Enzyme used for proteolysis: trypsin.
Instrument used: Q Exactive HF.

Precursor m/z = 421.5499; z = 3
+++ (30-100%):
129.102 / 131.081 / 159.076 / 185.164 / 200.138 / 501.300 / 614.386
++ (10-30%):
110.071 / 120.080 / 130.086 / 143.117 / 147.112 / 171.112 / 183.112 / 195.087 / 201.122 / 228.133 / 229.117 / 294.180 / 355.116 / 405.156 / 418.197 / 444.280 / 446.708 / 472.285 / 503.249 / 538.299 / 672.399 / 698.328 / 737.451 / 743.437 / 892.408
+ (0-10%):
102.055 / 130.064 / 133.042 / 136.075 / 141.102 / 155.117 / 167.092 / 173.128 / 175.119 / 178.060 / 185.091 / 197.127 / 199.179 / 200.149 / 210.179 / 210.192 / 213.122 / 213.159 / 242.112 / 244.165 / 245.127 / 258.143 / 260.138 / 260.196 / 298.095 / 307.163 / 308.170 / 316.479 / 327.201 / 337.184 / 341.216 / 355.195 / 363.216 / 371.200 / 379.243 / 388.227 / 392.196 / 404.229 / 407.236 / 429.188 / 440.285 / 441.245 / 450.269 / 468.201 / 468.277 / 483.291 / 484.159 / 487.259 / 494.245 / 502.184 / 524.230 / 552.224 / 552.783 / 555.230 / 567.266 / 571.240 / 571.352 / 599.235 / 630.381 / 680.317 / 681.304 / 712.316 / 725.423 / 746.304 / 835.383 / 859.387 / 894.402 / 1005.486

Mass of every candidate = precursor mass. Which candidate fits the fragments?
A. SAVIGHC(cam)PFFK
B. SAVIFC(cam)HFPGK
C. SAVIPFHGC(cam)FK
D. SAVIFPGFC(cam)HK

A.

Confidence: near certain
Assigned peaks:
131.081 a2
159.076 b2
129.102 y1-H2O
147.112 y1
446.708 y7 2+
538.299 y4
120.080 immonium F
892.408 y7
698.328 y5
418.197 y6 2+
355.116 int(GHC(cam))
294.180 y2
110.071 immonium H
503.249 y8 2+
130.086 y1-NH3
405.156 int(C(cam)PF)
308.170 int(IGH)
552.783 y9 2+
835.383 y6
468.201 int(IGHC(cam))
341.216 int(AVIG)
1005.486 y8
681.304 y5-NH3
392.196 int(PFF)
441.245 y3
552.224 int(C(cam)PFF)
258.143 b3
407.236 int(VIGH)
133.042 immonium C(cam)